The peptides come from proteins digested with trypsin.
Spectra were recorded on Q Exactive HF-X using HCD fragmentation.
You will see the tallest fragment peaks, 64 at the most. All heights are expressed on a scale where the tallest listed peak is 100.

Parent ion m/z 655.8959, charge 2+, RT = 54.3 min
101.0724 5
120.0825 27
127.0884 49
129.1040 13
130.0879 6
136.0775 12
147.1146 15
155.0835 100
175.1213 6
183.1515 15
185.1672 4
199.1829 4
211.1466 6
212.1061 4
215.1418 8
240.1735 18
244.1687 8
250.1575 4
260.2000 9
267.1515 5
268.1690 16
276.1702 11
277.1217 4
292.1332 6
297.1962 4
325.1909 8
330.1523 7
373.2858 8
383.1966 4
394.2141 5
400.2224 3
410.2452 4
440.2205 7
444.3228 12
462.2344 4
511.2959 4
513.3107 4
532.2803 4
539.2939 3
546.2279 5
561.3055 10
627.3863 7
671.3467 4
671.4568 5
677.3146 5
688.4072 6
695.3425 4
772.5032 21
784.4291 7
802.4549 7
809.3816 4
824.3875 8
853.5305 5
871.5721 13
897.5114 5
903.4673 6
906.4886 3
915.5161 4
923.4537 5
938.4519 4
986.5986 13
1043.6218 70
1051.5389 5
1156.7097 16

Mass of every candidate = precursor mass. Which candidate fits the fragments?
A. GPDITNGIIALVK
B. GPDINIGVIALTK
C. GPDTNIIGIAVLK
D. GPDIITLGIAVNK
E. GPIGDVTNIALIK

GPIGDVTNIALIK (E). How many b and y ions does each candidate match? 5 for A, 5 for B, 5 for C, 5 for D and 15 for E.

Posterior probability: 99%
Labelled peaks:
mz,ion
127.0884,a2
129.1040,y1-H2O
130.0879,y1-NH3
147.1146,y1
155.0835,b2
183.1515,internal PI-CO
211.1466,internal PI
240.1735,a3
250.1575,b3-H2O
260.2000,y2
268.1690,b3
297.1962,a4
325.1909,b4
373.2858,y3
383.1966,internal PIGD
400.2224,internal TNIA
440.2205,b5
444.3228,y4
511.2959,a6
513.3107,y10-H2O++
539.2939,b6
627.3863,y12++
671.4568,y6
772.5032,y7
871.5721,y8
986.5986,y9
1043.6218,y10
1156.7097,y11